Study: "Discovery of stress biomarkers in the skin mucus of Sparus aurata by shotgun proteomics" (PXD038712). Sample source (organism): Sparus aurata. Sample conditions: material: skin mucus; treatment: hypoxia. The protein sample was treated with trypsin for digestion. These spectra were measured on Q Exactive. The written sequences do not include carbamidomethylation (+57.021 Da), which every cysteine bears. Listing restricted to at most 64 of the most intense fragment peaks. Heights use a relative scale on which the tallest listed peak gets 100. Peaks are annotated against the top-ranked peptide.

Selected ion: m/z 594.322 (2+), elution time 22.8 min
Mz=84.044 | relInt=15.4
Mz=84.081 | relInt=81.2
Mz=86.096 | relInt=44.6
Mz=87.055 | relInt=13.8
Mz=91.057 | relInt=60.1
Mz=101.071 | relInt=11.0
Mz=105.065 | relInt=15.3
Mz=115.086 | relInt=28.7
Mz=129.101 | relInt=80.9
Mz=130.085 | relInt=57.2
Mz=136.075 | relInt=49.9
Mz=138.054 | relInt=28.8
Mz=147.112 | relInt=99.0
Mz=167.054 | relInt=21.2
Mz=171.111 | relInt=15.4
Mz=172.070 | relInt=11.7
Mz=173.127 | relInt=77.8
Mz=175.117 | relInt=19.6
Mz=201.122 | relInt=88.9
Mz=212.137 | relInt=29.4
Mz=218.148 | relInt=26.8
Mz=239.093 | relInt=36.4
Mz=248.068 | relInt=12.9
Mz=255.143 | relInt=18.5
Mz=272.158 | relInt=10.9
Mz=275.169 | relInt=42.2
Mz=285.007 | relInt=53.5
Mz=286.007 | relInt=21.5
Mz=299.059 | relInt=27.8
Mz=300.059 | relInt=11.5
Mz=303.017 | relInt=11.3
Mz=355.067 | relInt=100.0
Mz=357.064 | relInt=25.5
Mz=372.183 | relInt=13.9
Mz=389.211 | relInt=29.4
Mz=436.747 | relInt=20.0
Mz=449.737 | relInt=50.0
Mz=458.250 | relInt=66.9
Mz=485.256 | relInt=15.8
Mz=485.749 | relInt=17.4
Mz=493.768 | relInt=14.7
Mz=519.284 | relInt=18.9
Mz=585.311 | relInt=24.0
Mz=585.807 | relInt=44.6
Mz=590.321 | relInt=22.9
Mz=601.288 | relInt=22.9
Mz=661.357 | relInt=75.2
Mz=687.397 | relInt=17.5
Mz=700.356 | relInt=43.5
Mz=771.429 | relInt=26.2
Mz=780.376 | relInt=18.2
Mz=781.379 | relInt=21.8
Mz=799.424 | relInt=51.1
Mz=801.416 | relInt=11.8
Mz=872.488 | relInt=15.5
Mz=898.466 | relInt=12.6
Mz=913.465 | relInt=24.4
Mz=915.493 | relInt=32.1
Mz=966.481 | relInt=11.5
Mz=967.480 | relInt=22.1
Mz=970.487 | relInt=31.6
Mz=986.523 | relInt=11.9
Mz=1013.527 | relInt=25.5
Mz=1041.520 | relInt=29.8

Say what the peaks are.
147.112  y1 +K
218.148  y2 +A
275.169  y3 +G
389.211  y4 +N
201.122  b2 +LS
601.288  b5 +RDE
700.356  b6 +V
799.424  b7 +V
913.465  b8 +N
970.487  b9 +G
485.749  b9++
1041.520  b10 +A
129.101  y1-H2O
130.085  y1-NH3
372.183  y4-NH3
485.256  y9-H2O++
173.127  a2
771.429  a7
1013.527  a10
585.311  p-H2O++
585.807  p-NH3++
84.044  imm(E-H2O)
84.081  imm(K-NH3)
86.096  imm(L/I)
87.055  imm(N)

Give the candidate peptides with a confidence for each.
LSRDEVVNGAK, probability 0.98

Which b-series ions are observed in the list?
b2, b5, b6, b7, b8, b9 and b10.